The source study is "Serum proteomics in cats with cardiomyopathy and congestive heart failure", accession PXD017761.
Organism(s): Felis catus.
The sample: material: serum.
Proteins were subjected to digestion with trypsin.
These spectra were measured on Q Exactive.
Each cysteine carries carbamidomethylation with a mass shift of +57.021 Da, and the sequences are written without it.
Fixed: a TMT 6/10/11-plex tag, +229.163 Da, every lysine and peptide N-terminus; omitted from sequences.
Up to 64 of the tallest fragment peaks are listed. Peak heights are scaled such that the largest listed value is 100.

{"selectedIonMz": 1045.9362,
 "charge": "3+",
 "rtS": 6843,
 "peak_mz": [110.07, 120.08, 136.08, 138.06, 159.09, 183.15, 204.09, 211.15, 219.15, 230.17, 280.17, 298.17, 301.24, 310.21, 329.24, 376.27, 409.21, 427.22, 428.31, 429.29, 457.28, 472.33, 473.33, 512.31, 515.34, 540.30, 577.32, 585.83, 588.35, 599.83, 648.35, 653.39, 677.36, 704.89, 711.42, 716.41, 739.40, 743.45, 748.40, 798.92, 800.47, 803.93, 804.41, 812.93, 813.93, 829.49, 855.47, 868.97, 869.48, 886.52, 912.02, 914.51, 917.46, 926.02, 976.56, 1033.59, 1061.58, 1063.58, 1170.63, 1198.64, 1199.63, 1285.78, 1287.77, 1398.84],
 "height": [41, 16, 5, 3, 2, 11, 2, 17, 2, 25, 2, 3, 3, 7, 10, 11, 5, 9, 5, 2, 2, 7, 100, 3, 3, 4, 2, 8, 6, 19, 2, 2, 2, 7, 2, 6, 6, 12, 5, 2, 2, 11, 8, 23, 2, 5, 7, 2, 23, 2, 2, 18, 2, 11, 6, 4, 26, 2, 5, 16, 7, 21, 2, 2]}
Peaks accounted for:
immonium H	110.07
immonium F	120.08
int PL-CO	183.15
int PL	211.15
intact tag	230.17
int PLS-H2O	280.17
int PLS	298.17
a1	301.24
int PLV	310.21
b1	329.24
y1	376.27
int PLSE	427.22
b2	428.31
int PLVF	457.28
y2	473.33
b3	515.34
y3	588.35
b9(2+)	599.83
b10(2+)	648.35
int PLSELI	653.39
b11(2+)	704.89
y4	716.41
b12-H2O(2+)	739.40
b5	743.45
b12(2+)	748.40
b6	800.47
b13-H2O(2+)	803.93
b13-NH3(2+)	804.41
b13(2+)	812.93
y5	829.49
b14(2+)	869.48
a7	886.52
b7	914.51
b15(2+)	926.02
y6	976.56
a8	1033.59
b8	1061.58
b9	1198.64
y9	1285.78
y10	1398.84
Rank 1: VVSLDGNFHPLSELIPLVFIQDPK
P(correct): 0.99
Alternatives: none close
Modified residues: only the fixed ones; Precursor mass error: +2.6 ppm; Matched intensity: 87%; Backbone bonds with an ion: 20 of 23; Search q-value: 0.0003; Precursor neutral mass: 3134.787 Da; Order not fixed by the main ion series: L4-D5, P16-V18